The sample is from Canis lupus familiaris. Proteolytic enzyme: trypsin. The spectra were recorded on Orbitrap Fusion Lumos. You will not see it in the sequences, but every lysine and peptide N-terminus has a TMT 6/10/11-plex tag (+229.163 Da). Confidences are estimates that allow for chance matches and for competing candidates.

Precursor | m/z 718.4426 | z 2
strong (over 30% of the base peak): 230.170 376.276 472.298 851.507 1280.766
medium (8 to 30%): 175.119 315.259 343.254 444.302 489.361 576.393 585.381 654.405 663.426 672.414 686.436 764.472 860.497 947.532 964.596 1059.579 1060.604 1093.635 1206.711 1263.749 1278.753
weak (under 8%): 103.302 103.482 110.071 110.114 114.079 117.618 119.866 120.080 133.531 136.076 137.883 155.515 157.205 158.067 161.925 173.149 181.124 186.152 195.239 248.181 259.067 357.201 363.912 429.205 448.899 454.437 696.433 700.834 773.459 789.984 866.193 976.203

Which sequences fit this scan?
1. LEISTSSLK, probability 99%

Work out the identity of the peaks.
mz,ion
230.170,tag ion
472.298,b2
376.276,y1
851.507,y6
343.254,b1
672.414,b4
1093.635,y8
585.381,b3
576.393,y3
315.259,a1
444.302,a2
947.532,b7
764.472,y5
663.426,y4
860.497,b6
489.361,y2
654.405,b4-H2O
1060.604,b8
964.596,y7
773.459,b5

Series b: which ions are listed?
b1, b2, b3, b4, b5, b6, b7 and b8.

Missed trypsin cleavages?
No, none.

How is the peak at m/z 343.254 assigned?
m/z 343.254 = b1; the first residue (L), charge 1+.